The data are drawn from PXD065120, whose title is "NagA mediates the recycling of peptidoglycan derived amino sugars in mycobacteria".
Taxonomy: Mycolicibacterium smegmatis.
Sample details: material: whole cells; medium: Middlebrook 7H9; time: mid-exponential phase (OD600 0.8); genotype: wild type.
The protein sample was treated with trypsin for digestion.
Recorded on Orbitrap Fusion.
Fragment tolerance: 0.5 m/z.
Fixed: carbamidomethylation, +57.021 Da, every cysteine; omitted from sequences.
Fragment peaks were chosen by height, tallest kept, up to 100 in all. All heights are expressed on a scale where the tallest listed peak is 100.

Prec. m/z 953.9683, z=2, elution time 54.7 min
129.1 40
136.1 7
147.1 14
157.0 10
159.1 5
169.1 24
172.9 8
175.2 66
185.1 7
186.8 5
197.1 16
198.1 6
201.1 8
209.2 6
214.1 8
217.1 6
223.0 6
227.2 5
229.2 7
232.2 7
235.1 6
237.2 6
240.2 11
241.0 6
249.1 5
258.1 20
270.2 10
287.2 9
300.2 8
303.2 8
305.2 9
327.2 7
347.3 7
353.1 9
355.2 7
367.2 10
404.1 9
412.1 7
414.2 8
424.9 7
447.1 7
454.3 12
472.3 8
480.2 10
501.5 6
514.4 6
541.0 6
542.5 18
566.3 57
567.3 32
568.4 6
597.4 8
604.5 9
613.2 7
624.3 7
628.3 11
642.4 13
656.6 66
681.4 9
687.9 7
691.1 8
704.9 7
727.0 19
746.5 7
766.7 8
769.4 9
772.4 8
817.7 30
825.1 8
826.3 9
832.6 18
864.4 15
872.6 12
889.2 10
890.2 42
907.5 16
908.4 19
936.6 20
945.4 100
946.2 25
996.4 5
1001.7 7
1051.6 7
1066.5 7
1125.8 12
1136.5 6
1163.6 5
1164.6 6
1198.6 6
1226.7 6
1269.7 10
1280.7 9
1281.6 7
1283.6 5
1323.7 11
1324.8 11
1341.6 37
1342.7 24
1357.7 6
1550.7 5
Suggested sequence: EQPVLGGYRPEDYVER (prob. 99%)
Modifications: none
Precursor mass error: -0.0 ppm
Explained intensity: 32%
Protein match: Protease 2 (MSMEG_5839, A0R4H9)
Location: 426-441
Species: Mycolicibacterium smegmatis
Precursor neutral mass: 1905.922 Da
Residues whose order the peaks leave open: E1-Q2, L5-G6, G7-R9, P10-D12, Y13-E15
Peaks accounted for: 945.4 [parent-H2O(2+)], 175.2 [y1], 566.3 [y4], 1341.6 [b12], 1342.7 [b12 M+1], 258.1 [b2], 907.5 [y7], 642.4 [y10(2+)], 454.3 [b4], 240.2 [b2-H2O], 1323.7 [b12-H2O or y11-NH3], 287.2 [y2-NH3], 681.4 [b7 or y5], 327.2 [a3], 136.1 [Imm-Y], 355.2 [b3], 624.3 [b6], 1283.6 [y10]